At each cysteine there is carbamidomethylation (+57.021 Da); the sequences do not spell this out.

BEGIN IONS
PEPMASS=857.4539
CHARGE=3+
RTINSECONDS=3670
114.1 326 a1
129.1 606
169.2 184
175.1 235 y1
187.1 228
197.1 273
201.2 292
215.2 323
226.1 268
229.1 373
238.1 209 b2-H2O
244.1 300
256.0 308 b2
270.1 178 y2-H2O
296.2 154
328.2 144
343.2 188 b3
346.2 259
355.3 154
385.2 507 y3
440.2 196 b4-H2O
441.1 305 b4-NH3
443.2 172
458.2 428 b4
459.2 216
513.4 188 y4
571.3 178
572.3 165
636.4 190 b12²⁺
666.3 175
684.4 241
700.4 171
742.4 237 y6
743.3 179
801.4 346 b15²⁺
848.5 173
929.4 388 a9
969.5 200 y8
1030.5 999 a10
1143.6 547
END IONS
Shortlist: {"(+42.01)-VNSDVLTVSTVNSQDQVTQKPLR": "40%"}

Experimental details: The sample originates from Salmonella phage SPN3US. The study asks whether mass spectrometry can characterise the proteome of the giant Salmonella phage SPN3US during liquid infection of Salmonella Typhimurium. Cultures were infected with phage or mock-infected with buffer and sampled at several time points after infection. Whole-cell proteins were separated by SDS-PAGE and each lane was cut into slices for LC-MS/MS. Experimental condition: material: cells; medium: M9CA medium with glucose. The digesting enzyme was trypsin. Instrument of acquisition: Orbitrap Fusion Lumos. Fragment m/z values are accurate only to about 0.5.